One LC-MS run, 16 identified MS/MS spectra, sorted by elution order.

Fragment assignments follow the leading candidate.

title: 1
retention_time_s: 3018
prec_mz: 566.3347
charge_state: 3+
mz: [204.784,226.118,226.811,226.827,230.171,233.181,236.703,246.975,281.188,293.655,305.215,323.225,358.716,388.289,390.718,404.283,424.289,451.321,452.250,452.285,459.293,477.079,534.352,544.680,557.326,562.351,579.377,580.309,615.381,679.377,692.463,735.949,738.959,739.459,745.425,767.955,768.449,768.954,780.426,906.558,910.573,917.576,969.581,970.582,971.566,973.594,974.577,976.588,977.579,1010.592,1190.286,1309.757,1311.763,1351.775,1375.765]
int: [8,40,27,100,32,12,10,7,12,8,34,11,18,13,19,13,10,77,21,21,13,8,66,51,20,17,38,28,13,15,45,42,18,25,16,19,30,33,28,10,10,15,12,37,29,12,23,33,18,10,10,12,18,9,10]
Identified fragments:
451.321: y1
692.463: y3
579.377: y2
305.215: cleaved tag
580.309: b2
780.426: b4
452.250: b1
562.351: y2-NH3
679.377: b3
917.576: y5
615.381: b3-CH4SO
459.293: y5++
Call: [TMTpro]-M[Oxidation]QVTPQIQK[TMTpro]
ID confidence: 0.99
Could also be: none
Modifications: a TMTpro tag on the N-terminus, oxidation on M1 and a TMTpro tag on K9
Precursor mass error: -0.9 ppm
Bond coverage: 7 of 8
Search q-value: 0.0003
Source protein: Peptide chain release factor 3 (prfC, Q6ML87)
Residues: 1-9
Neutral mass: 1695.982 Da
Stretches of unproven order: P5-Q6

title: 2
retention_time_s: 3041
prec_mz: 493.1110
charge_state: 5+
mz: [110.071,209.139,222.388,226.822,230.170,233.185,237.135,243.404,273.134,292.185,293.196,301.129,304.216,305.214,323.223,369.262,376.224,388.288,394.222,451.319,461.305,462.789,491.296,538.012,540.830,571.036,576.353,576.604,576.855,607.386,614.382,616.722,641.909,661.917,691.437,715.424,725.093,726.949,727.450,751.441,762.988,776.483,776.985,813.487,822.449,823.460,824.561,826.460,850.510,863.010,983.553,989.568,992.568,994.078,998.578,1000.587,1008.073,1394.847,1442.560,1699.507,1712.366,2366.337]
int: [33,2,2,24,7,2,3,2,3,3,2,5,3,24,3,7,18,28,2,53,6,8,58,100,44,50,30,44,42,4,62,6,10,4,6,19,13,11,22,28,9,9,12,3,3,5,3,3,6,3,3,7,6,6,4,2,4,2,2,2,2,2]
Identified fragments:
538.012: b6+++
614.382: y2
491.296: b3++
451.319: y1
571.036: b7+++
540.830: b4++
110.071: H immonium
751.441: y3
305.214: cleaved tag
376.224: y3++
641.909: y5++
369.262: b1++
616.722: b8+++
850.510: y4
691.437: y6++
301.129: internal HY
273.134: internal HY-CO
237.135: internal VH
863.010: y9++
209.139: internal VH-CO
Call: [TMTpro]-K[TMTpro]EDVVK[TMTpro]VHYK[TMTpro]
ID confidence: 0.99
Could also be: none
Modifications: a TMTpro tag on the N-terminus, a TMTpro tag on K1, a TMTpro tag on K6 and a TMTpro tag on K10
Precursor mass error: -1.0 ppm
Bond coverage: 8 of 9
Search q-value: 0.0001
Source protein: Peptidyl-prolyl cis-trans isomerase (fkpA, Q6MK44)
Residues: 137-146
Neutral mass: 2460.519 Da
Stretches of unproven order: E2-D3

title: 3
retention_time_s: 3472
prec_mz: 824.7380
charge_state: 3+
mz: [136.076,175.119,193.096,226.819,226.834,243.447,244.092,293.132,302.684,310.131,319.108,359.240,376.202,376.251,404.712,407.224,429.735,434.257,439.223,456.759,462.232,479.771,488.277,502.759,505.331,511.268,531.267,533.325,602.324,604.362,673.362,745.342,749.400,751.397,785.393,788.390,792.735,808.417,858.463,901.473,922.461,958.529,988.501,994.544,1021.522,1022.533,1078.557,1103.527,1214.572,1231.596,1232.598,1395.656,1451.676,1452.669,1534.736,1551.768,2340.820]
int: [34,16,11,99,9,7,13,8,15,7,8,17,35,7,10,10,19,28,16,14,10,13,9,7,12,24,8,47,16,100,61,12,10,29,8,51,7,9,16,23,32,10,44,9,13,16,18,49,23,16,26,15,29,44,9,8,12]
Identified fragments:
604.362: b3
673.362: y6
788.390: y7
1103.527: y10
533.325: b2
1452.669: y13 13C
988.501: y9
136.076: Y immonium
922.461: b6
751.397: b4
1451.676: y13
434.257: b1
901.473: y8
1214.572: y11-NH3
1078.557: b8
359.240: y3
1231.596: y11
175.119: y1
602.324: y5
1022.533: b7 13C
858.463: b6-CH4SO
244.092: internal QD
1021.522: b7
505.331: a2
488.277: y4
808.417: b5
319.108: internal M[Oxidation]GN
Call: [TMTpro]-EVAM[Oxidation]GNVGYQDSLDANEAIR
ID confidence: 0.99
Could also be: none
Modifications: a TMTpro tag on the N-terminus and oxidation on M4
Precursor mass error: -0.1 ppm
Bond coverage: 18 of 19
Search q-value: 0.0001
Source protein: DNA-directed RNA polymerase subunit omega (rpoZ, Q6MMQ7)
Residues: 52-71
Neutral mass: 2471.192 Da
Stretches of unproven order: A18-I19

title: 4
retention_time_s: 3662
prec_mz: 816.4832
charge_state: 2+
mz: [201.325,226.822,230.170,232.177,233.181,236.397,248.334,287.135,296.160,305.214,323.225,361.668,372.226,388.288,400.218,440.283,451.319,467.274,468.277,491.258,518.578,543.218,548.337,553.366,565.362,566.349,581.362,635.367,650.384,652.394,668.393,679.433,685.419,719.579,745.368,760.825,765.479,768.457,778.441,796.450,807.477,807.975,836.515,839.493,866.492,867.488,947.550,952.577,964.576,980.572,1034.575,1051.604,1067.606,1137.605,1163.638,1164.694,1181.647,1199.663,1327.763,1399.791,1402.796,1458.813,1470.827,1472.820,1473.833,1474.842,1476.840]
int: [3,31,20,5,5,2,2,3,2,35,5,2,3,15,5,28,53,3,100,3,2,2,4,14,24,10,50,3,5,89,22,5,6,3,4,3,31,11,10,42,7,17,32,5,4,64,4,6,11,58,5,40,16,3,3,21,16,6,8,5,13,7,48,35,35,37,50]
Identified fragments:
468.277: b1
652.394: y3
867.488: b5
980.572: b6
451.319: y1
581.362: b2
796.450: b4
1051.604: y7
305.214: cleaved tag
836.515: y5
765.479: y4
440.283: a1
565.362: y2
668.393: b3
1164.694: y8
807.975: precursor-NH3++
1067.606: b7
1181.647: b8
553.366: a2
768.457: a4
964.576: y6
778.441: b4-H2O
807.477: precursor-H2O++
952.577: a6
400.218: internal ISQA
839.493: a5
1034.575: y7-NH3
650.384: b3-H2O
947.550: y6-NH3
548.337: y2-NH3
1163.638: b8-H2O
287.135: internal SQA
635.367: y3-NH3
Call: [TMTpro]-YISQAISNK[TMTpro]
ID confidence: 0.99
Could also be: none
Modifications: a TMTpro tag on the N-terminus and a TMTpro tag on K9
Precursor mass error: -1.3 ppm
Bond coverage: 8 of 8
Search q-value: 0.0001
Source protein: Lipopolysaccharide biosynthesis protein (rffA, Q6MLY2)
Residues: 17-25
Neutral mass: 1630.952 Da
Stretches of unproven order: none

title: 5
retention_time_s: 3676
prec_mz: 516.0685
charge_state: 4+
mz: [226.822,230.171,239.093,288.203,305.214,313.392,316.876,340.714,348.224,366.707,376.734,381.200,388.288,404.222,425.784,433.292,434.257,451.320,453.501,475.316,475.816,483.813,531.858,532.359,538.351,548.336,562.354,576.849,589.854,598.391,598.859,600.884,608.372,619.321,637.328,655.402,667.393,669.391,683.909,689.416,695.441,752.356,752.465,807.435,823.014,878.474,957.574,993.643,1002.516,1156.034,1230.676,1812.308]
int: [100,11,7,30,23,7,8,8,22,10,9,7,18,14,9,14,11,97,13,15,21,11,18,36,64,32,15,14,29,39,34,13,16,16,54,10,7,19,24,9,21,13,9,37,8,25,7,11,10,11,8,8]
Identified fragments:
451.320: y1
598.391: y2
598.859: b5++
548.336: b4++
589.854: b5-H2O++
683.909: b7++
305.214: cleaved tag
348.224: y3++
695.441: y3
433.292: b2++
483.813: b3++
655.402: b6++
376.734: y4++
752.465: y4
Call: [TMTpro]-QK[TMTpro]TETLGPFK[TMTpro]
ID confidence: 0.99
Could also be: none
Modifications: a TMTpro tag on the N-terminus, a TMTpro tag on K2 and a TMTpro tag on K10
Precursor mass error: -0.1 ppm
Bond coverage: 8 of 9
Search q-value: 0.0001
Source protein: Putative lysophosphatidic acid acyltransferase (Bd1844, Q6MM04)
Residues: 156-165
Neutral mass: 2060.245 Da
Stretches of unproven order: Q1-K2
Likely co-fragmented peptide: [TMTpro]-GMGSLGAMSK[TMTpro] [z=3] - y2 538.351, b4 637.328, y3 669.391, b6 807.435, b7 878.474

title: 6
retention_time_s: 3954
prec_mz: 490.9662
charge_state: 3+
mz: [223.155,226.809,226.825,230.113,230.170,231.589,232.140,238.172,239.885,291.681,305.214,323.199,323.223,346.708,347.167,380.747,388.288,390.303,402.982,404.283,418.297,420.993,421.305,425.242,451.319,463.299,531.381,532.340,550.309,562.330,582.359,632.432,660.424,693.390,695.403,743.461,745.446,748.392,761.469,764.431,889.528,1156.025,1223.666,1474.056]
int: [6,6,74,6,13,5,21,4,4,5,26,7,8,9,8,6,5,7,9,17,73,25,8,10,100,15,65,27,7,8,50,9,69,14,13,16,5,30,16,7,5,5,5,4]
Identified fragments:
451.319: y1
418.297: b1
660.424: b3
531.381: b2
582.359: y2
305.214: cleaved tag
743.461: b4-H2O
761.469: b4
693.390: y3-NH3
632.432: a3
390.303: a1
230.113: internal TQ
889.528: b5
291.681: y2++
Call: [TMTpro]-LLETQMK[TMTpro]
ID confidence: 0.99
Could also be: none
Modifications: a TMTpro tag on the N-terminus and a TMTpro tag on K7
Precursor mass error: -0.3 ppm
Bond coverage: 6 of 6
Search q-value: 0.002
Source protein: Metallopeptidase (Bd3547, Q6MHJ4)
Residues: 78-84
Neutral mass: 1469.877 Da
Stretches of unproven order: none

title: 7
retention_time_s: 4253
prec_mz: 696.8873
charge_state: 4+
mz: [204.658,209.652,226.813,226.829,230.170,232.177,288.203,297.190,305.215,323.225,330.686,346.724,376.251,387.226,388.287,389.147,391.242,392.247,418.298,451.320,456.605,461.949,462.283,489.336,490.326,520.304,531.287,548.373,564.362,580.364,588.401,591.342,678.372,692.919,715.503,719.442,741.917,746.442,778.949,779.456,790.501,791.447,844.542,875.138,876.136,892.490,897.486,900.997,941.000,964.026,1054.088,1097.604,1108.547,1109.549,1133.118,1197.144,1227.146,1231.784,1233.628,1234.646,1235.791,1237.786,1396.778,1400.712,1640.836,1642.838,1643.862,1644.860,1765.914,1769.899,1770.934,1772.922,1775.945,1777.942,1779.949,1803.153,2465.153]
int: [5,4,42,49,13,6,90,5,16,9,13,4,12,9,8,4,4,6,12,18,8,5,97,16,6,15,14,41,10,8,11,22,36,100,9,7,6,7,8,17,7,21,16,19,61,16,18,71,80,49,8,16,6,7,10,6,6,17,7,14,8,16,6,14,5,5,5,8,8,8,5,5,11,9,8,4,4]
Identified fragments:
692.919: y9++
462.283: y9+++
941.000: y13++
678.372: b4
591.342: b3
791.447: b5
897.486: y12++
305.215: cleaved tag
1097.604: y16++
520.304: b2
1400.712: b10
1775.945: y12-H2O
1133.118: y17++
1054.088: y15++
392.247: b1
741.917: y10-NH3++
1197.144: y18++
297.190: y5+++
Call: [TMTpro]-SQASLLSMYDPERLK[TMTpro]GPQR
ID confidence: 0.99
Could also be: none
Modifications: a TMTpro tag on the N-terminus and a TMTpro tag on K15
Precursor mass error: -1.7 ppm
Bond coverage: 9 of 18
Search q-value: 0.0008
Source protein: Molybdopterin oxidoreductase, iron-sulfur binding subunit (hmoA, Q6MML9)
Residues: 138-156
Neutral mass: 2783.520 Da
Stretches of unproven order: M8-D10, P11-L14, K15-R19

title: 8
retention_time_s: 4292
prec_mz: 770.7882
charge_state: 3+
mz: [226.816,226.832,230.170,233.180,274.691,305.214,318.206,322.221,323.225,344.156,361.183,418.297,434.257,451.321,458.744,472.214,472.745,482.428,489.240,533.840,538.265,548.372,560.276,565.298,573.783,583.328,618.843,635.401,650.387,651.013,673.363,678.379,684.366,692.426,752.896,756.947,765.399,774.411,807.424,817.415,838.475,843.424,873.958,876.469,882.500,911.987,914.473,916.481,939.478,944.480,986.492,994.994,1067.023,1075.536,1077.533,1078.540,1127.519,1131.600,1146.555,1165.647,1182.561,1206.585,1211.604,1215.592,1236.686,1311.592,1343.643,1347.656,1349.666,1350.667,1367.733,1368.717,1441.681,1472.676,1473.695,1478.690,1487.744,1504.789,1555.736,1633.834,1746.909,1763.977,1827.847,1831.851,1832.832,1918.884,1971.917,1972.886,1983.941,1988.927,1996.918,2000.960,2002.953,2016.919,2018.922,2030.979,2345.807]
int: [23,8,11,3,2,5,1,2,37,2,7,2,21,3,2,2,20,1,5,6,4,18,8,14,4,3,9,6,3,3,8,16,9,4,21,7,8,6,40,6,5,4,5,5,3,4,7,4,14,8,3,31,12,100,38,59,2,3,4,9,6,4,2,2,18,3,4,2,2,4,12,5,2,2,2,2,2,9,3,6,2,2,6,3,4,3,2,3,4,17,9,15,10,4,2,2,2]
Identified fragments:
548.372: y2
756.947: b8++
533.840: b4++
635.401: y3
838.475: b9++
305.214: cleaved tag
692.426: b7++
451.321: y1
1131.600: y7
418.297: b1
274.691: y2++
318.206: y3++
Call: [TMTpro]-LK[TMTpro]SELGFEYSPK[TMTpro]
ID confidence: 0.90
Could also be: none
Modifications: a TMTpro tag on the N-terminus, a TMTpro tag on K2 and a TMTpro tag on K12
Precursor mass error: -1.1 ppm
Bond coverage: 8 of 11
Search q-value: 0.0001
Source protein: Aspartate aminotransferase (aspC, Q6MQ59)
Residues: 81-92
Neutral mass: 2309.343 Da
Stretches of unproven order: K2-E4, G6-F7

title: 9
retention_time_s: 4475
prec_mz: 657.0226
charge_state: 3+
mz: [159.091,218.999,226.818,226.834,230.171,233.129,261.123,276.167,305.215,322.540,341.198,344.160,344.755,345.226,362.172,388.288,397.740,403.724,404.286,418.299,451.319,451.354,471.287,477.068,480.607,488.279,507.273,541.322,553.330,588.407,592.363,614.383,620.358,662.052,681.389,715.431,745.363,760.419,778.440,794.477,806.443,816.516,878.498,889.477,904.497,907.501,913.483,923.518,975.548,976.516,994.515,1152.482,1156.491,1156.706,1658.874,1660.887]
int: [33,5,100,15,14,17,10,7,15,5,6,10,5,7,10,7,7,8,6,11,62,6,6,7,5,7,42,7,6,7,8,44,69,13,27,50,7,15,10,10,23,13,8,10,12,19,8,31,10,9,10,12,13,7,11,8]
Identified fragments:
620.358: b3
451.319: y1
715.431: y3
614.383: y2
507.273: b2
159.091: W immonium
806.443: b4
233.129: internal PY-CO
305.215: cleaved tag
975.548: y5
261.123: internal PY
778.440: a4
344.160: internal PYT-H2O
362.172: internal PYT
889.477: b5-H2O
994.515: b6
976.516: b6-H2O
592.363: a3
878.498: y4
488.279: y5++
Call: [TMTpro]-SDLWTSPYTYK[TMTpro]
ID confidence: 0.99
Could also be: none
Modifications: a TMTpro tag on the N-terminus and a TMTpro tag on K11
Precursor mass error: -1.5 ppm
Bond coverage: 8 of 10
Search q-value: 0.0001
Source protein: Uncharacterized protein (Bd3664, Q6MH90)
Residues: 42-52
Neutral mass: 1968.046 Da
Stretches of unproven order: S1-D2, T5-S6

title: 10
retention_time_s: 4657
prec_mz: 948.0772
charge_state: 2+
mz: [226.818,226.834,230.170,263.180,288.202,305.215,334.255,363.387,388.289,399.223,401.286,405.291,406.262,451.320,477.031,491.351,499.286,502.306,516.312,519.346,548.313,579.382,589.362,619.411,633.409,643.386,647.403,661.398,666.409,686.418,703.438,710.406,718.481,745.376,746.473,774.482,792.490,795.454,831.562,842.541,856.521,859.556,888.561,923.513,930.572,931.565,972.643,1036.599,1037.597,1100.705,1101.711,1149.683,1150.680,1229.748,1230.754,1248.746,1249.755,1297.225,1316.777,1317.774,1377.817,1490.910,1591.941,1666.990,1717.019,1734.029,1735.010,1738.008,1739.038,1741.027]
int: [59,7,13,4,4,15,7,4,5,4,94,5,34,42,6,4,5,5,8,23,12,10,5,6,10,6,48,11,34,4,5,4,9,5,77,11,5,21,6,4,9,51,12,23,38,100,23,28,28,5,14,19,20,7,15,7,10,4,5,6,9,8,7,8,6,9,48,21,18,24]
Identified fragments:
746.473: b4
859.556: b5
647.403: b3
451.320: y1
406.262: b1
666.409: y3
1037.597: y6 13C
1036.599: y6
519.346: b2
972.643: b6
923.513: y5
795.454: y4
1150.680: y7 13C
1149.683: y7
305.215: cleaved tag
579.382: y2
1249.755: y8 13C
718.481: a4
1248.746: y8
1229.748: b8
619.411: a3
1317.774: b9 13C
831.562: a5
1100.705: b7
1316.777: b9
491.351: a2
842.541: b5-NH3
Call: [TMTpro]-TLQVILQESQK[TMTpro]
ID confidence: 0.99
Could also be: none
Modifications: a TMTpro tag on the N-terminus and a TMTpro tag on K11
Precursor mass error: +0.7 ppm
Bond coverage: 10 of 10
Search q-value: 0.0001
Source protein: Methyl-accepting chemotaxis protein (trg, Q6MJZ4)
Residues: 427-437
Neutral mass: 1894.140 Da
Stretches of unproven order: none

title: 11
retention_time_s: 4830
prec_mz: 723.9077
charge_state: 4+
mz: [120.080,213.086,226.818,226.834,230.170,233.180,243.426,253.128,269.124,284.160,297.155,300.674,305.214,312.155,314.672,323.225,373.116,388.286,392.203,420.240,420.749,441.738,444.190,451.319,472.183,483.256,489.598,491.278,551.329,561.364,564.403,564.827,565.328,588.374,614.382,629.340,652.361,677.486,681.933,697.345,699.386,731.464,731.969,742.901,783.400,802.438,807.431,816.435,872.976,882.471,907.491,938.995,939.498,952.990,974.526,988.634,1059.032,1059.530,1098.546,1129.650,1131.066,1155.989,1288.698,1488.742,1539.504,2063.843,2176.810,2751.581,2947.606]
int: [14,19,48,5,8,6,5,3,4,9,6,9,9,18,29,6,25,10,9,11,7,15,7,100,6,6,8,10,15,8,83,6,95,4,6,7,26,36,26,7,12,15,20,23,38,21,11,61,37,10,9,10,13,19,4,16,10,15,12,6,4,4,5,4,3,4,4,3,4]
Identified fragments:
451.319: y1
565.328: b4++
564.403: y2
816.435: b9++
872.976: b10++
677.486: y3
373.116: internal C[Carbamidomethyl]PD
742.901: b8++
952.990: b11++
213.086: internal PD
312.155: internal PDV
988.634: y6
1059.530: b13++ 13C
120.080: F immonium
699.386: b7++
807.431: b9-H2O++
420.240: b1
1059.032: b13++
305.214: cleaved tag
697.345: b3
472.183: internal C[Carbamidomethyl]PDV
1129.650: b4
269.124: internal PGN
Call: [TMTpro]-DYNK[TMTpro]PGNSFIC[Carbamidomethyl]PDVLIK[TMTpro]
ID confidence: 0.99
Could also be: none
Modifications: a TMTpro tag on the N-terminus, a TMTpro tag on K4, carbamidomethylation on C11 and a TMTpro tag on K17
Precursor mass error: -0.7 ppm
Bond coverage: 12 of 16
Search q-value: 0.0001
Source protein: Putative inactivated Zn-dependent peptidase, PMBA ortholog (pmbA, Q6MPA0)
Residues: 424-440
Neutral mass: 2891.602 Da
Stretches of unproven order: Y2-N3, P5-N7, P12-D13

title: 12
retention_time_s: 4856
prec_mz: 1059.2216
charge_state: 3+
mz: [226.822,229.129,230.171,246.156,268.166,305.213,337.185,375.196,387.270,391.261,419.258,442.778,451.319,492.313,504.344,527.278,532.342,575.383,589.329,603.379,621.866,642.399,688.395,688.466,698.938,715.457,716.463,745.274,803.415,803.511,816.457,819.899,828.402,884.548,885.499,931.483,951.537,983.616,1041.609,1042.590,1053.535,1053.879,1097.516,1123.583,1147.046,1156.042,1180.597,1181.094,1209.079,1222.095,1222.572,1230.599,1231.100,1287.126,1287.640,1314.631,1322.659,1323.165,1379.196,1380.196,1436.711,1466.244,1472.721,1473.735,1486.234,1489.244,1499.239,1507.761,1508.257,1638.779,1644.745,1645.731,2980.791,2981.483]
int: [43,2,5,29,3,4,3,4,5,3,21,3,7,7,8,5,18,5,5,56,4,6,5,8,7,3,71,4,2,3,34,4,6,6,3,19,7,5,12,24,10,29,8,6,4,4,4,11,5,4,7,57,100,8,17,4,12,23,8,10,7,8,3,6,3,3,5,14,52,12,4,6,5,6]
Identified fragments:
1231.100: y22++ 13C
716.463: b4
1230.599: y22++
603.379: b3
816.457: y7
246.156: y2
1323.165: y24++ 13C
419.258: b1
931.483: y8
532.342: b2
1638.779: y14-NH3
1322.659: y24++
1181.094: b19++ 13C
1053.535: precursor-NH3+++
504.344: a2
688.466: a4
1379.196: y25++
1287.126: y23++
884.548: b6
828.402: y14++
983.616: b7
589.329: y5
688.395: y6
575.383: a3
527.278: internal PAVSAT
1180.597: b19++
819.899: y14-NH3++
1222.095: y22-NH3++
305.213: cleaved tag
375.196: y3
268.166: internal PAV
391.261: a1
229.129: y2-NH3
Call: [TMTpro]-NLAIPAVSATFMPNNQRDDQVTLEAR
ID confidence: 0.99
Could also be: none
Modifications: a TMTpro tag on the N-terminus
Precursor mass error: +0.4 ppm
Bond coverage: 13 of 25
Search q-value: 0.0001
Source protein: NADH dehydrogenase I chain G (nuoG, Q6MIR8)
Residues: 467-492
Neutral mass: 3174.643 Da
Stretches of unproven order: P5-A6, S8-M12, P13-D18, T22-L23, A25-R26

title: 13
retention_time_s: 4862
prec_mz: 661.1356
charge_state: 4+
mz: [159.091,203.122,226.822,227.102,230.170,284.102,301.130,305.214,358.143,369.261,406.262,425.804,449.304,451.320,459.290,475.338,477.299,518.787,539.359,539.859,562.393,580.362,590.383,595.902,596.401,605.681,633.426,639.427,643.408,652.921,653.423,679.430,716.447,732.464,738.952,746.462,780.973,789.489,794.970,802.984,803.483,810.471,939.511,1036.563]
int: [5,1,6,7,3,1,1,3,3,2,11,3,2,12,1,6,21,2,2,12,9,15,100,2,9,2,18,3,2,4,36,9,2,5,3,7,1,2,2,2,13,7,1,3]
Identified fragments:
653.423: b6++
580.362: y2
803.483: b8++
539.859: b4++
451.320: y1
679.430: y3
596.401: b5++
746.462: b7++
810.471: y4
227.102: internal PE
475.338: b3++
159.091: W immonium
358.143: internal PEM
305.214: cleaved tag
1036.563: y6
425.804: b2++
794.970: b8-NH3++
518.787: y6++
369.261: b1++
939.511: y5
301.130: internal NW
Call: [TMTpro]-K[TMTpro]IVELNWNPEMVEK[TMTpro]
ID confidence: 0.99
Could also be: none
Modifications: a TMTpro tag on the N-terminus, a TMTpro tag on K1 and a TMTpro tag on K14
Precursor mass error: +0.1 ppm
Bond coverage: 13 of 13
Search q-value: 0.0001
Source protein: Glutamine--fructose-6-phosphate aminotransferase [isomerizing] (glmS, Q6MHW0)
Residues: 232-245
Neutral mass: 2640.513 Da
Stretches of unproven order: none

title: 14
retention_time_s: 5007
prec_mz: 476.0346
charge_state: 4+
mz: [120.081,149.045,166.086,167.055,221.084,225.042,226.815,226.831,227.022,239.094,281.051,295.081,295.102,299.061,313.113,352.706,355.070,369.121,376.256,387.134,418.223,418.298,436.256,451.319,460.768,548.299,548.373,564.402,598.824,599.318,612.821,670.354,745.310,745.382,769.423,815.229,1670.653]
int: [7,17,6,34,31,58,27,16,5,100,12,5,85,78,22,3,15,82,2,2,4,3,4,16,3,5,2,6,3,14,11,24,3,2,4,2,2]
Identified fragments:
451.319: y1
612.821: b7++
120.081: F immonium
564.402: y2
548.299: b6++
418.223: b4++
352.706: b3++
Call: [TMTpro]-RQDMIFEILK[TMTpro]
ID confidence: 0.90
Could also be: none
Modifications: a TMTpro tag on the N-terminus and a TMTpro tag on K10
Precursor mass error: -0.4 ppm
Bond coverage: 6 of 9
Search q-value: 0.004
Source protein: Transcription termination factor Rho (rho, Q6MRL2)
Residues: 195-204
Neutral mass: 1900.109 Da
Stretches of unproven order: R1-D3, I5-F6

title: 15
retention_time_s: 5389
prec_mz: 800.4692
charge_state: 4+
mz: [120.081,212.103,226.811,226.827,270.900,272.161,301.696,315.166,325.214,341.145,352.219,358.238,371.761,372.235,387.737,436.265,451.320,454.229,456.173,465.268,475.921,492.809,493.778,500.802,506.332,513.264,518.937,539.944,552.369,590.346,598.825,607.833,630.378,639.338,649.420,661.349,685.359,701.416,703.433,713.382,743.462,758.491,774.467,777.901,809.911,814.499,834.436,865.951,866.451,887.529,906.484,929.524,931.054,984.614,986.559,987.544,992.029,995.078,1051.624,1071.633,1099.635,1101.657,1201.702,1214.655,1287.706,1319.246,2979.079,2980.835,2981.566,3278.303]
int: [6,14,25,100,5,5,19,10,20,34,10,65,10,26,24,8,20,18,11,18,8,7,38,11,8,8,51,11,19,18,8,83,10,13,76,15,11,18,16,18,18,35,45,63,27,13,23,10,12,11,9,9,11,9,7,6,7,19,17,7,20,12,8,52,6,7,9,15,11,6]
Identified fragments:
649.420: y3
774.467: b5
758.491: b9++
325.214: y3++
1099.635: y14-NH3++
451.320: y1
995.078: b13++
552.369: y2
590.346: b3
1051.624: b14++
703.433: b4
814.499: b10-NH3++
887.529: b11++
931.054: b12++
984.614: b7
1201.702: b17-NH3++
986.559: b13-NH3++
120.081: F immonium
Call: [TMTpro]-GVEIAPLVK[TMTpro]EESQLVFAMPTK[TMTpro]
ID confidence: 0.99
Could also be: none
Modifications: a TMTpro tag on the N-terminus, a TMTpro tag on K9 and a TMTpro tag on K21
Precursor mass error: -2.5 ppm
Bond coverage: 12 of 20
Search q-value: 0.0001
Source protein: Putative disulphide-isomerase (Bd1341, Q6MNB8)
Residues: 56-76
Neutral mass: 3197.848 Da
Stretches of unproven order: G1-E3, P6-L7, V8-K9, V15-M18

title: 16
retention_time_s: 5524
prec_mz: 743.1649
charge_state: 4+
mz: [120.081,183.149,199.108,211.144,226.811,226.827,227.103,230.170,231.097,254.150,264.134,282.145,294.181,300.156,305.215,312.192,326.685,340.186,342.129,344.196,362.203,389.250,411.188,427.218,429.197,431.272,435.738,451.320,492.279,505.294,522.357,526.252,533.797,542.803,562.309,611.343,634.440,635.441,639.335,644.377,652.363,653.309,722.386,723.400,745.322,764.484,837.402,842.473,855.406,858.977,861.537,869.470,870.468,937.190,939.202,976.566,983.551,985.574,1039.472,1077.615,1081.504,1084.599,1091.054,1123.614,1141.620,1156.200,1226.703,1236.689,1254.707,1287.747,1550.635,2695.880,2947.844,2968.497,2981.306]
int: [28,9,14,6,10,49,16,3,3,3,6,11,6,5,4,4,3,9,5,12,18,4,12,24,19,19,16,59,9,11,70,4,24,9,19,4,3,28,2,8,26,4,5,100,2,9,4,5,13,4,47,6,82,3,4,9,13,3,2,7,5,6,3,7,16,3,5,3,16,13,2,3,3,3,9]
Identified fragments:
723.400: b4
870.468: b5
522.357: y2
451.320: y1
861.537: y5
635.441: y3
120.081: F immonium
652.363: b3
427.218: internal PLTD
429.197: internal PTTE
431.272: y5++
1141.620: b8
227.103: internal EP
1254.707: b9
199.108: internal PT
1287.747: y9
983.551: b6
505.294: b2
282.145: internal PTT-H2O
340.186: internal EPL
976.566: y6
183.149: internal LP-CO
764.484: y4
644.377: y9++
1123.614: b8-H2O
1077.615: y7
211.144: internal LP
1084.599: b7
294.181: internal LPT-H2O
842.473: a5
1226.703: a9
300.156: internal PTT
342.129: internal DPE
305.215: cleaved tag
526.252: internal PTTEP
312.192: internal LPT
1236.689: b9-H2O
231.097: internal TE
639.335: internal PTTEPL
Call: [TMTpro]-EAFAFLTGLPTTEPLTDPELAK[TMTpro]
ID confidence: 0.99
Could also be: none
Modifications: a TMTpro tag on the N-terminus and a TMTpro tag on K22
Precursor mass error: +0.4 ppm
Bond coverage: 16 of 21
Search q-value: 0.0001
Source protein: Transporter (B9G79_14060, A0A1Z3NAW0)
Residues: 206-227
Neutral mass: 2968.630 Da
Stretches of unproven order: E1-A2, P10-E13, P14-L15

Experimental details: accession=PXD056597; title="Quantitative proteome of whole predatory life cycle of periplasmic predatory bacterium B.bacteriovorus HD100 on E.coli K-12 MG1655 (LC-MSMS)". The material is from Bdellovibrio bacteriovorus HD100. Recorded for this sample: strain: HD100 and K-12 MG1655; material: cell pellet; genotype: wild type; medium: Ca/HEPES buffer. Proteolytic enzyme: trypsin. Measurements were performed with Orbitrap Fusion Lumos as the instrument.